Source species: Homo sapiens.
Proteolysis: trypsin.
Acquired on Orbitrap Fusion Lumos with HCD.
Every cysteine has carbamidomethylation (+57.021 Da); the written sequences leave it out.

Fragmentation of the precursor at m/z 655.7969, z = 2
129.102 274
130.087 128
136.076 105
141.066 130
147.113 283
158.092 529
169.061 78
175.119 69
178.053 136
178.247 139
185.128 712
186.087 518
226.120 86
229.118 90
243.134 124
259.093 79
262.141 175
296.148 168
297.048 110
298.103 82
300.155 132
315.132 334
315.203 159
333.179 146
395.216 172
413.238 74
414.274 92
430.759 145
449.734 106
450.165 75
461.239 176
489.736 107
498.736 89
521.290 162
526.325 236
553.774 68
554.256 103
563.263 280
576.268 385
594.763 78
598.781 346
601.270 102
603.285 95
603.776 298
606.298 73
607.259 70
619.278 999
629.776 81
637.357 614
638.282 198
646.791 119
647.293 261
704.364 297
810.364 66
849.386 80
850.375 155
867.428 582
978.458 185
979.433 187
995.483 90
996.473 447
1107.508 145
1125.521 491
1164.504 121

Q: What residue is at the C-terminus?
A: Lysine, i.e. K.

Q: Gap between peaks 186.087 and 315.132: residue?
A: The residue matching the gap of 129.045 is glutamate (E), residue mass 129.043.

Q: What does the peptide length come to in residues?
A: Length: 11 residues.

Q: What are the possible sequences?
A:
#1 NAEQ[Deamidated]YKDQADK (0.99)

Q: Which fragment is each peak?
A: y1-H2O 129.10; y1-NH3 130.09; immonium Y 136.08; y1 147.11; a2 158.09; b2-NH3 169.06; b2 186.09; internal EQ[Deamidated] 259.09; y2 262.14; b3-NH3 298.10; b3 315.13; y3 333.18; y4 461.24; y8-H2O^2+ 489.74; y8^2+ 498.74; y9-H2O^2+ 554.26; y9^2+ 563.26; y5 576.27; y10^2+ 598.78; p-H2O^2+ 646.79; p-NH3^2+ 647.29; y6 704.36; b7 850.38; y7 867.43; y8-H2O 978.46; y8-NH3 979.43; y8 996.47; y9-H2O 1107.51; y9 1125.52; b10 1164.50